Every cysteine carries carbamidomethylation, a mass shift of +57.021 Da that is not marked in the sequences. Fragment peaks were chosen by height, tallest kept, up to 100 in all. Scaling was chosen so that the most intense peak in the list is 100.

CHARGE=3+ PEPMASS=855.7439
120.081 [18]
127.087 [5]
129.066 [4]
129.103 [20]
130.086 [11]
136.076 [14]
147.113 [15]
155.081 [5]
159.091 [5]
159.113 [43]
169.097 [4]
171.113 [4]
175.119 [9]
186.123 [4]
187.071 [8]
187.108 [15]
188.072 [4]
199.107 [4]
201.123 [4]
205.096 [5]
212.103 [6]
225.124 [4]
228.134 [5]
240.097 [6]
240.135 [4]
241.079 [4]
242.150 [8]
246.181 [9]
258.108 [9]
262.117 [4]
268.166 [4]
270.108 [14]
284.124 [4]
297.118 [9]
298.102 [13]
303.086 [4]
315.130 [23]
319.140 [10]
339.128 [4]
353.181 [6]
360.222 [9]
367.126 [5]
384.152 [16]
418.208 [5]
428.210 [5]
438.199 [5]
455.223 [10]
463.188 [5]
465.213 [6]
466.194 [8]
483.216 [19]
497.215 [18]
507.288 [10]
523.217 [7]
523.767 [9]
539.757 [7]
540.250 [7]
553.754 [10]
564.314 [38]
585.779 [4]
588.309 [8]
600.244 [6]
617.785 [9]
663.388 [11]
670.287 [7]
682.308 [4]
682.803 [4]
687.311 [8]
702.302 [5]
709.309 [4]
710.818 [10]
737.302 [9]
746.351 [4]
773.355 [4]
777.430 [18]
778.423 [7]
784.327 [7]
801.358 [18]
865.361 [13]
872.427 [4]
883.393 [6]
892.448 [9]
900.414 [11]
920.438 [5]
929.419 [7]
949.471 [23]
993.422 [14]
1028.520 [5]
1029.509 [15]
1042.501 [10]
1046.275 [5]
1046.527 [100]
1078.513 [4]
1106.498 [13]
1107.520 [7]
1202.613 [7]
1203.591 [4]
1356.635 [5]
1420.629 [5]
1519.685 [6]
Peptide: SVEM[Oxidation]HHQQLQEGVPGDNVGFNVK
Confidence: 99%
Modified residues: oxidation on M4
Elemental formula: C109H169N33O37S
Monoisotopic mass: 2564.2078 Da
Precursor mass error: +0.8 ppm
Matched intensity: 73%
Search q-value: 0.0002
From protein: Elongation factor 1-alpha (TEF1, A0A229Y823)
Taxon: Aspergillus fumigatus
Observed mass: 2564.210 Da
Order not shown by the fragments: S1-V2, E3-M4
Marked peaks: y1 147.113, y2 246.181, y3 360.222, y4 507.288, y5 564.314, y6 663.388, y7 777.430, y8 892.448, y9 949.471, y10 1046.527, y10++ 523.767, y12 1202.613, b2 187.108, b4 463.188, b5 600.244, b6 737.302, b7 865.361, b8 993.422, b8++ 497.215, b9 1106.498, b9++ 553.754, b10++ 617.785, b11++ 682.308, b12 1420.629, b12++ 710.818, b13 1519.685, y1-H2O 129.103, y1-NH3 130.086, y10-H2O 1028.520, y10-NH3 1029.509, b2-H2O 169.097, b7-CH4SO 801.358, b8-CH4SO 929.419, b9-CH4SO 1042.501, b12-CH4SO 1356.635, b12-NH3++ 702.302, a2 159.113, a6 709.309, a9 1078.513, int(PG-CO) 127.087, int(PG) 155.081, int(EG) 187.071, int(GF) 205.096, int(QE-H2O) 240.097, int(QL) 242.150, int(QE) 258.108, int(FN) 262.117, int(PGD) 270.108, int(QEG-H2O) 297.118, int(QEG) 315.130, int(GFN) 319.140, int(PGDN) 384.152, int(NVGF) 418.208, int(PGDNV) 483.216, imm F 120.081, b11++ isotope 682.803

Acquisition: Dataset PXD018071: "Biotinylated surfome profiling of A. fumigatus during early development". The sample is from Aspergillus fumigatus CEA10. Sample conditions: strain: CEA10; extract: SDS buffer extract. Digestion was done with trypsin. Data were collected on Q Exactive HF.